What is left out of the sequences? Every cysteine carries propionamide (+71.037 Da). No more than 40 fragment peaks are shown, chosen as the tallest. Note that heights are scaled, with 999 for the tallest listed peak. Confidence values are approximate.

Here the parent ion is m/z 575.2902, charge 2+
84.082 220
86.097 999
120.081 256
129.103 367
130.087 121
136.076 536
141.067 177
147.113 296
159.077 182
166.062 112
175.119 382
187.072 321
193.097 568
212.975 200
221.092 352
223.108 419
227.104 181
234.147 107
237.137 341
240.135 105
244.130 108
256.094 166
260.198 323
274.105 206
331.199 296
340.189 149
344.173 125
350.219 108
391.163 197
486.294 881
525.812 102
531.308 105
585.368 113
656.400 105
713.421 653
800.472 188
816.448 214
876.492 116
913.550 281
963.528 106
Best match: ADSYGAVPELK 0.99
Calculated mass: 1148.5714 Da
Precursor mass error: -4.8 ppm
Matched intensity: 65%
Protein match: Hydroxysteroid dehydrogenase-like protein 2 (HSDL2, A4FUZ6)
Protein positions: 285-295
Species: Bos taurus
Observed mass: 1148.566 Da
Residues whose order the peaks leave open: A1-D2, P8-E9
Peak annotations:
* 147.113 = y1
* 260.198 = y2
* 486.294 = y4
* 585.368 = y5
* 656.400 = y6
* 713.421 = y7
* 876.492 = y8
* 963.528 = y9
* 187.072 = b2
* 274.105 = b3
* 129.103 = y1-H2O
* 130.087 = y1-NH3
* 256.094 = b3-H2O
* 159.077 = a2
* 193.097 = int. YG-CO
* 221.092 = int. YG
* 227.104 = int. PE
* 340.189 = int. PEL
* 84.082 = K-NH3 immonium
* 86.097 = L/I immonium
* 136.076 = Y immonium

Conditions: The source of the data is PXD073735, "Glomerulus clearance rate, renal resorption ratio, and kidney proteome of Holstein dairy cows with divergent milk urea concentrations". The sample originates from Bos taurus. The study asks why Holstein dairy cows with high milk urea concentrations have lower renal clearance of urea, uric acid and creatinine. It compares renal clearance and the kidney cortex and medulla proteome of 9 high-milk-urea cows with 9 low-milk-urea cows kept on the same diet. Experimental condition: strain: German Holstein; material: kidney cortex and medulla; medium: total mixed ration, 15% crude protein. The sample was digested using trypsin. Spectrometer: Q Exactive HF.